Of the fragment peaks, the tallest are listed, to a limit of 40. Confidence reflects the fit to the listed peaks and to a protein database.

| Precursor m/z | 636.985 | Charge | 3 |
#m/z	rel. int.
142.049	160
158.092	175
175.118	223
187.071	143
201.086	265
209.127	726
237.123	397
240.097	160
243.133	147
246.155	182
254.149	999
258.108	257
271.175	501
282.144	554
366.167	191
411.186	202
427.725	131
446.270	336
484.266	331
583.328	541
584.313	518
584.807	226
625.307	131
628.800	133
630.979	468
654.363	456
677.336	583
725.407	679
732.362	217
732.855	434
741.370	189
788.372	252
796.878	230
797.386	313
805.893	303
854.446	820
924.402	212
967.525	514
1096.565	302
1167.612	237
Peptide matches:
* QIE(cam)QGEAELEAAHTVAR - 35%
* (cam)-QIEQGEAELEAAHTVAR - 15%
Positional isomers that this scan does not fully resolve.
Fragment assignments for the leading candidate: {"175.118": "y1", "246.155": "y2", "446.270": "y4", "583.328": "y5", "654.363": "y6", "725.407": "y7", "854.446": "y8", "427.725": "y8^2", "967.525": "y9", "484.266": "y9^2", "1096.565": "y10", "1167.612": "y11", "584.313": "y11^2", "677.336": "y13^2", "741.370": "y14^2", "158.092": "y1-17", "732.362": "y14-18^2", "732.855": "y14-17^2", "411.186": "b3-17", "924.402": "b8-18", "630.979": "precursor-18^3", "187.071": "internal GE", "201.086": "internal EA", "240.097": "internal GEA-18", "243.133": "internal EL", "258.108": "internal GEA"}

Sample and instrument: The sample was taken from Caenorhabditis elegans. Digestion was done with trypsin. Peptides were fragmented with HCD and the spectra were recorded on Orbitrap Exploris 480.